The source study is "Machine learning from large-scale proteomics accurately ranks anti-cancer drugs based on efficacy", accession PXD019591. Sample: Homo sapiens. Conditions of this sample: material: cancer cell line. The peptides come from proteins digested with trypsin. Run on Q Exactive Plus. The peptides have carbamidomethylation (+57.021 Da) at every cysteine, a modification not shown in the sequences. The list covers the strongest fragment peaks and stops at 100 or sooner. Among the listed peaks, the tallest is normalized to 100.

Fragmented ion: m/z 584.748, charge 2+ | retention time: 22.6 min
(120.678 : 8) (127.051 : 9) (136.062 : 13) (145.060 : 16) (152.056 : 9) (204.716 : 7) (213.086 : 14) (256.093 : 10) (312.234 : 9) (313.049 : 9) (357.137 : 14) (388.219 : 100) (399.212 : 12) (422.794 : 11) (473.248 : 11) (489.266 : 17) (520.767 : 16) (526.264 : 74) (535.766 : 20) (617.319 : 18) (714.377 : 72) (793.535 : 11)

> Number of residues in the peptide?
Its length is 12 residues.

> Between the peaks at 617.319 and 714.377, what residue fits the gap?
Measured gap 97.058 versus residue mass 97.053: a match to proline (P).

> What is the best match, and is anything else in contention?
GSET(+79.97)PGATPGSK, 90% or GS(+79.97)ETPGATPGSK, 10%
Positional isomers that this scan does not fully resolve.

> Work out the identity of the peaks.
127.051 → b2-H2O+
145.060 → b2+
256.093 → b3-H2O+
357.137 → b4-H3PO4+
388.219 → y4+
399.212 → y9-H3PO4++
489.266 → y5+
617.319 → y7+
714.377 → y8+

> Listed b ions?
b2.

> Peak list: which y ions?
y4, y5, y7 and y8.